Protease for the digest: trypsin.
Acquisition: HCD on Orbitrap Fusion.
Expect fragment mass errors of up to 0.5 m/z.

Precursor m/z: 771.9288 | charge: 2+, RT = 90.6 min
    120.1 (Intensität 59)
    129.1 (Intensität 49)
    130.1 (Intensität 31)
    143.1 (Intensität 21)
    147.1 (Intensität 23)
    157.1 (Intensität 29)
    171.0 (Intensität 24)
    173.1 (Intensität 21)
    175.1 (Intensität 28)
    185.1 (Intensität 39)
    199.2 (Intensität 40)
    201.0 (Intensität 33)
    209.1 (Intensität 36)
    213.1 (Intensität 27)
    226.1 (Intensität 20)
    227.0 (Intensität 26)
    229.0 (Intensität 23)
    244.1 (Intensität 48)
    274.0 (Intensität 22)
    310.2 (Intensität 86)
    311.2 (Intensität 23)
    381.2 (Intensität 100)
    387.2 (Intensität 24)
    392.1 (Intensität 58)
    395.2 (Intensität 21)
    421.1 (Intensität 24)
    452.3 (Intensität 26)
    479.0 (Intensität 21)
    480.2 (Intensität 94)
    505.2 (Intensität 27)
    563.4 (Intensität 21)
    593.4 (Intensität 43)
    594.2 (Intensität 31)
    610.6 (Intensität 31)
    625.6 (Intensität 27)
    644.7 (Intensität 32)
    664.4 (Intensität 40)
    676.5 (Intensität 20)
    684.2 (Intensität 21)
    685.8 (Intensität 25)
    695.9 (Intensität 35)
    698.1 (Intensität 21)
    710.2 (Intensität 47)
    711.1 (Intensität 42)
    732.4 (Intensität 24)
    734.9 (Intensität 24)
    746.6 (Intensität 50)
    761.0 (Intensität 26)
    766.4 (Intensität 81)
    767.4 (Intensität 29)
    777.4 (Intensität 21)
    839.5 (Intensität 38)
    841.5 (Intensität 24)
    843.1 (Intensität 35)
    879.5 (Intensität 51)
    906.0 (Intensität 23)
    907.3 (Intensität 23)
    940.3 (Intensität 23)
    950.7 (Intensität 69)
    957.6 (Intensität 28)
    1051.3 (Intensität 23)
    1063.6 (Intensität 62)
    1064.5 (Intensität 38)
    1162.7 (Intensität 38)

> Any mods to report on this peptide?
Modifications to report: none.

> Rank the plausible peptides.
ATHAVLALGGFLGMGK
Assignment confidence: very high

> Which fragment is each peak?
{"147.1": "y1 +K", "392.1": "y4 +GMG", "766.4": "y8", "879.5": "y9 +L", "950.7": "y10 +A", "1063.6": "y11 +L", "1162.7": "y12 +V", "685.8": "y14^2 +HA", "173.1": "b2 +AT", "310.2": "b3 +H", "381.2": "b4 +A", "480.2": "b5 +V", "593.4": "b6 +L", "664.4": "b7 +A", "777.4": "b8 +L", "129.1": "y1-18", "452.3": "a5", "120.1": "imm F", "767.4": "y8 13C", "1064.5": "y11 13C"}

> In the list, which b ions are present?
b2, b3, b4, b5, b6, b7 and b8.

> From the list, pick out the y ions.
y1, y4, y8, y9, y10, y11, y12 and y14.

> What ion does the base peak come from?
m/z: 381.2 | Ion: b4 | Description: the first 4 residues (ATHA), charge 1+